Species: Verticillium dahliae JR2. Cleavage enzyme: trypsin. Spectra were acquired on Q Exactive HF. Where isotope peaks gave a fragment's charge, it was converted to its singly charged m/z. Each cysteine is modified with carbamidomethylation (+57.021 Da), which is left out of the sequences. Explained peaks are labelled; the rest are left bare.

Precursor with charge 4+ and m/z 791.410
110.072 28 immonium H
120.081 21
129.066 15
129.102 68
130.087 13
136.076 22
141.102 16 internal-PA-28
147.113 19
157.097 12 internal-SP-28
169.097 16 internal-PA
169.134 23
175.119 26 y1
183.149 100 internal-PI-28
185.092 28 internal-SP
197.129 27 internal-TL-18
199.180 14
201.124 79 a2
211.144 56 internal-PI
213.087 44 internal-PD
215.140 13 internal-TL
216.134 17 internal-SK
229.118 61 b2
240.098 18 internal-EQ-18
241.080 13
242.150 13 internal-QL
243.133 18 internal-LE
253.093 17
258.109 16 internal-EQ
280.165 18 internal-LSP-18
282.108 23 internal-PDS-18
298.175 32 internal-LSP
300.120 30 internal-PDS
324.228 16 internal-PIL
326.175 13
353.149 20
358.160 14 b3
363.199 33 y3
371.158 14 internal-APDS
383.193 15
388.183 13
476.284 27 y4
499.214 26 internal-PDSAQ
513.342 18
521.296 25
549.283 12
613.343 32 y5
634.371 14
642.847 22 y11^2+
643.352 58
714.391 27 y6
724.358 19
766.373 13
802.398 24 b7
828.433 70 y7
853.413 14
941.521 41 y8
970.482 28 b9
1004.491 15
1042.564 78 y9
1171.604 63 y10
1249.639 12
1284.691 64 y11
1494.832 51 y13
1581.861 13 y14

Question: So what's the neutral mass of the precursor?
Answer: Take the m/z, subtract 1.00728, multiply what remains by 4, and you get 3161.611 Da.

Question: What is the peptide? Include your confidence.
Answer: VEEQSKTPAPDSAQLSPILETLNTHLSTR
How sure: confident, 99%